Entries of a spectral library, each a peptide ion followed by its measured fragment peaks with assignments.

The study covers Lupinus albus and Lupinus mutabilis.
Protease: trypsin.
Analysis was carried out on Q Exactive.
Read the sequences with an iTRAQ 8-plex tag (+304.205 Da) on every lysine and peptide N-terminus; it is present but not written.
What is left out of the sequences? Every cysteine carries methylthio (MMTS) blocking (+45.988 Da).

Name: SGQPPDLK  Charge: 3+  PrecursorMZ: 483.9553
102.056; 125
127.083; 53
130.075; 114
132.070; 49
136.078; 202
139.093; 100
141.095; 160
143.105; 334
145.105; 481
147.112; 130
149.118; 95
153.110; 337
157.100; 104
159.098; 153
161.113; 293
163.111; 311
165.118; 60
175.118; 122
185.103; 117
187.109; 163
191.108; 88
201.181; 672
203.173; 233
205.190; 153
213.094; 249
215.129; 81
219.196; 537
221.190; 133
223.202; 139
230.134; 150
233.135; 63
244.662; 56
274.690; 121
305.212; 352 cleaved tag
310.147; 169
347.197; 97
362.236; 132
374.234; 113
376.250; 137
388.747; 290 y4++
392.244; 192 b1
404.279; 61
406.256; 66
418.279; 74
420.241; 67
431.256; 80 b2-H2O
433.268; 182
437.272; 856 y5++
444.251; 64
449.267; 281 b2
451.318; 999 y1
461.293; 77
466.291; 295
525.296; 62
548.364; 328
562.315; 395
564.401; 286 y2
577.324; 778 b3
580.362; 55
662.374; 82
675.399; 154
679.423; 265 y3
776.480; 336 y4
873.534; 82 y5
Probability: 99%

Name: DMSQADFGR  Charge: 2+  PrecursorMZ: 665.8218
101.080; 60
130.088; 37
141.097; 48
143.106; 126
145.107; 144
147.112; 60
158.095; 108 y1-NH3
161.113; 53
163.113; 66
175.121; 235 y1
188.133; 42
201.186; 405
203.177; 98
205.172; 80
215.116; 102 y2-NH3
219.193; 225
221.197; 55
232.142; 60 y2
305.199; 81
310.157; 72
322.240; 48
324.192; 35
362.186; 72 y3-NH3
372.720; 53
379.211; 999 y3
420.240; 656 b1
438.203; 41
440.256; 146
454.251; 130
477.210; 32 y4-NH3
494.241; 50 y4
502.777; 165
543.827; 139
551.292; 147
565.273; 66 y5
585.258; 33
608.817; 257
630.349; 51
638.312; 71 b3
656.817; 121 prec-H2O++
658.855; 41
672.845; 212
693.330; 54 y6
722.381; 70
766.365; 112 b4
780.367; 144 y7
837.400; 64 b5
844.969; 77
879.497; 177
890.476; 47
907.492; 209
911.403; 528 y8
925.014; 45
952.433; 489 b6
989.582; 56
1026.431; 825
1110.445; 44
1112.449; 158
1168.507; 67
1170.517; 85
1184.530; 106
1186.531; 330
1188.534; 246
1216.620; 56
Probability: 99%

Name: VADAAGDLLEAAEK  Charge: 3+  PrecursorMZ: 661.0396
102.057; 72
136.077; 40
139.087; 43
141.096; 31
143.097; 74
145.103; 87
147.106; 30
149.118; 49
155.087; 28
159.093; 36
173.101; 54
185.118; 19
199.176; 18
201.154; 213
203.174; 40
205.188; 61
215.130; 41
219.192; 155
221.191; 41
223.199; 82
229.114; 33
240.131; 20
243.128; 124
258.123; 31
286.144; 24
305.211; 95 cleaved tag
331.195; 53
344.166; 29
362.187; 19
366.714; 109
376.257; 48
395.225; 26
404.280; 162 b1
418.295; 44
427.204; 21
451.317; 476 y1
452.734; 94
475.316; 87 b2
501.206; 31
509.276; 143
562.348; 91 a3
565.824; 79
580.359; 296 y2
590.344; 173 b3
604.358; 48
630.336; 24
633.362; 29
651.397; 315 y3
675.396; 88
722.433; 295 y4
732.418; 102 b5
737.342; 22
788.466; 63
805.492; 23
808.377; 34
821.510; 23
833.468; 58 y5-H2O
851.476; 217 y5
878.476; 32
904.465; 999 b7
964.561; 59 y6
1017.550; 625 b8
1106.586; 30
1130.631; 82 b9
Probability: 99%

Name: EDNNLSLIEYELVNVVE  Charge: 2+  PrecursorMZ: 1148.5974
102.058; 68
136.078; 427
145.107; 38
148.062; 64 y1
186.127; 207
199.157; 89
201.162; 61
214.121; 420
219.196; 41
227.178; 36
243.136; 251
247.125; 268 y2
265.121; 125
275.105; 132
293.116; 414
313.189; 250 int VNV
327.204; 121 int LVN
356.215; 79 int LIE
404.147; 133
406.204; 163
422.161; 278
426.275; 75
434.255; 144 b1
443.255; 59
445.730; 112
471.229; 55
480.245; 238
489.245; 132
517.229; 48
535.241; 148 int IEYE
536.784; 624
545.789; 185
549.282; 220 b2
555.318; 52
593.320; 41
602.331; 749
648.319; 52
657.841; 67
663.324; 100 b3
666.851; 859
718.379; 54
735.353; 46
748.382; 343
777.366; 269 b4
803.897; 60
812.903; 240
847.423; 52
862.454; 86 a5
890.451; 484 b5
959.473; 383 b6-H2O
977.482; 523 b6
1016.523; 55
1025.534; 330
1062.577; 71 a7
1072.553; 297 b7-H2O
1090.566; 982 b7
1186.635; 48
1203.651; 999 b8
1314.658; 44
1332.693; 852 b9
1495.757; 172 b10
1624.797; 359 b11
1737.880; 189 b12
1836.948; 71 b13
Probability: 99%

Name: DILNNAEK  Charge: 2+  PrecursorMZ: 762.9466
101.082; 65
110.074; 261
136.078; 82
139.089; 32
141.096; 145
143.107; 344
145.107; 427
147.113; 139
149.119; 31
159.107; 64
161.113; 122
163.112; 134
165.120; 38
175.122; 234
188.132; 124
201.186; 896
203.185; 182
205.181; 62
219.195; 612
221.182; 154
274.190; 413
305.213; 215 cleaved tag
362.209; 55
376.249; 81
392.245; 144 a1
416.256; 43
420.241; 999 b1
434.251; 57
451.319; 316 y1
505.330; 130 a2
531.312; 154
533.323; 295 b2
535.260; 132
548.365; 74
580.347; 104
620.357; 255
644.859; 234
646.410; 193 b3
649.309; 369
734.397; 168
739.921; 116
749.400; 181
754.407; 293
778.385; 430
835.429; 83
874.496; 102 b5
879.485; 121 y5
889.416; 80
907.428; 353
945.527; 112 b6
992.567; 144 y6
1022.457; 127
1074.569; 144 b7
1105.657; 139 y7
1135.537; 108
1203.624; 122
1220.674; 509
1222.565; 623
1306.687; 208
1362.756; 105
1381.748; 195
Probability: 99%